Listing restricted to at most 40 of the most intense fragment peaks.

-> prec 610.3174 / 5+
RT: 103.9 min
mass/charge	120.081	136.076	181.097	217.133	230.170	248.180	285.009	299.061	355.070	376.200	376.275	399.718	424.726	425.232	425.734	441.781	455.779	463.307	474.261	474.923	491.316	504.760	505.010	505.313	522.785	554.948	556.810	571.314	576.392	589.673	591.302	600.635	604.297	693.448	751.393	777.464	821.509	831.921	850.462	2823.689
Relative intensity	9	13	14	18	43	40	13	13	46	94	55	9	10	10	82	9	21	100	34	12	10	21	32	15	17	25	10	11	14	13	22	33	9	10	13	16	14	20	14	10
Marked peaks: 376.28 is y1; 463.31 is y2; 576.39 is y3; 777.46 is y5; 831.92 is y12(2+); 554.95 is y12(3+); 751.39 is b4; 376.20 is b4(2+); 850.46 is b5; 425.73 is b5(2+); 474.26 is b6(2+); 522.79 is b7(2+); 571.31 is b8(2+); 120.08 is F immonium; 136.08 is Y immonium; 230.17 is whole tag
Proposed peptide: [TMT6plex]-RSYDVPPPPM[Oxidation]EPDHPFYSNISK[TMT6plex]
Assignment confidence: very likely
Mass error: +7.9 ppm | Matched intensity: 58% | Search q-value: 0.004 | Neutral mass: 3046.551 Da

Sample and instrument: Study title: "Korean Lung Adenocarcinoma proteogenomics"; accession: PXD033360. Sample organism: Homo sapiens. Conditions of this sample: material: lung tissue; clinical group: never-smoker lung adenocarcinoma without EGFR or ALK alteration; extract: tryptic peptides, high-pH reversed-phase fraction, global proteome; fraction: 12. Protein cleavage by trypsin. Spectra were acquired by HCD fragmentation; the instrument was Q Exactive.